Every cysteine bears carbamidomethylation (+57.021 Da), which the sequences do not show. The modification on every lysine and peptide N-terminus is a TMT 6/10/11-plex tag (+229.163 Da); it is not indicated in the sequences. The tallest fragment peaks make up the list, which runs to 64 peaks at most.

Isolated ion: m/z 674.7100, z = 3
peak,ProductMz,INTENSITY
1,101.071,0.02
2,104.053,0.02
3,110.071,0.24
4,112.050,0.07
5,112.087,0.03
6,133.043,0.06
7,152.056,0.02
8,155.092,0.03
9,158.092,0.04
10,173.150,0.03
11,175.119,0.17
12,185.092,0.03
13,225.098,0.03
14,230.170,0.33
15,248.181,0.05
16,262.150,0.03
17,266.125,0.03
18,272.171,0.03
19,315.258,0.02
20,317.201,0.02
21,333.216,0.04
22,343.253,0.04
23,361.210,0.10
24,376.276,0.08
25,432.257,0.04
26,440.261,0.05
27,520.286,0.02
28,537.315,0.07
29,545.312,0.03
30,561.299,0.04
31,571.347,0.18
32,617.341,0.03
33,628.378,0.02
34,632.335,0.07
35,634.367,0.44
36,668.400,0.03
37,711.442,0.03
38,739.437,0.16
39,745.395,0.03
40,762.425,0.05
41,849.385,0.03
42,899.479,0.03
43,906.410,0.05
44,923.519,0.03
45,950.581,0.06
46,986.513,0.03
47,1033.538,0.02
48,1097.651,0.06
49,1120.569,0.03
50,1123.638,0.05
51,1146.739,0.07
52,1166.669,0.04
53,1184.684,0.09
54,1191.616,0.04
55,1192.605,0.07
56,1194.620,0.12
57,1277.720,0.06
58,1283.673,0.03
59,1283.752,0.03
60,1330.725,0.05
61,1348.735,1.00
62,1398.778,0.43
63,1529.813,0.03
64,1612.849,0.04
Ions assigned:
175.119	y1
272.171	y2
440.261	y4
537.315	y5
634.367	y6
762.425	y7
899.479	y8
986.513	y9
1283.673	y12
361.210	b1
571.347	b3
668.400	b4
739.437	b5
923.519	b7
1123.638	b9
158.092	y1-NH3
520.286	y5-NH3
617.341	y6-NH3
745.395	y7-NH3
333.216	a1
711.442	a5
101.071	Imm-Q
104.053	Imm-M
110.071	Imm-H
112.087	Imm-R-NH3
230.170	tag ion
Putative peptide: MPLPAPSLSHQPPPAPR
P(correct): 0.99
Modifications: only the fixed ones; Chemical formula: C89[13C]4H149N24[15N]O23S; Monoisotopic mass: 2021.1083 Da; Backbone bonds with an ion: 13 of 16; Source protein: YLP motif-containing protein 1 (YLPM1, P49750); Residues: 1793-1809; Species: Homo sapiens; Precursor neutral mass: 2021.108 Da

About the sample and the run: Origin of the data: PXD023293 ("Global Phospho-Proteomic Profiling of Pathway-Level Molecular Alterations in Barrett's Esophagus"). The biological material was derived from Homo sapiens. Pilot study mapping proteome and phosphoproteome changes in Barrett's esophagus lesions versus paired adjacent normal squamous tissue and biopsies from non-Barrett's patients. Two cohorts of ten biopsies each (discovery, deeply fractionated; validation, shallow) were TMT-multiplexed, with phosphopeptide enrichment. Sample conditions: material: esophageal biopsy; multiplexed: Barrett's esophagus, paired adjacent normal and non-Barrett's control biopsies. The peptides result from digestion with trypsin. Acquired on Q Exactive HF-X. Processing: isotope clusters collapsed and converted to charge 1; other peaks left as measured.